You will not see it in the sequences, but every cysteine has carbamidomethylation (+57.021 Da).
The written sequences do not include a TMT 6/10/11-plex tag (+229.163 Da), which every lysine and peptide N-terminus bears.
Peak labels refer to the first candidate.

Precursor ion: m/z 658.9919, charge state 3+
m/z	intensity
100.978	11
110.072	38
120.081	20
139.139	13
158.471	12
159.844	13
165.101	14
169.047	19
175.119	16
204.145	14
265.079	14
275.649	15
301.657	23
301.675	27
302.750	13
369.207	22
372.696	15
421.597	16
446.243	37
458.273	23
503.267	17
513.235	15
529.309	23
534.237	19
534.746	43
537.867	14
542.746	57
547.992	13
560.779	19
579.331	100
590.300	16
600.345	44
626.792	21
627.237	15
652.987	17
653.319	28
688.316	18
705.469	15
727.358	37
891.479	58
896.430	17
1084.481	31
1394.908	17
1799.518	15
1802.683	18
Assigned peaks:
175.119 → y1
458.273 → y4
529.309 → y5
600.345 → y6
369.207 → y7^2+
891.479 → y9
446.243 → y9^2+
560.779 → y11^2+
503.267 → b3
590.300 → b4
727.358 → b5
1084.481 → b8
542.746 → b8^2+
688.316 → b11^2+
534.237 → b8-NH3^2+
652.987 → precursor-H2O^3+
653.319 → precursor-NH3^3+
110.072 → Imm-H
Assignment: SGESHQNDPGHAAPVSR, probability 0.99
Chemical formula: C78[13C]4H128N27[15N]O29; Calculated mass: 1973.9507 Da; Mass error: +1.6 ppm; Explained intensity: 49%; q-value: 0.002

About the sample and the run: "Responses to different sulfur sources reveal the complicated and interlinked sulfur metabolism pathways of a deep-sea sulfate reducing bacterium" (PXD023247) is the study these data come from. The sample was prepared from Oceanidesulfovibrio marinus. Sample details: run type: fraction series; strain: CS1; material: cells. Digestion of the proteins employed trypsin. Measured on Q Exactive Plus (HCD).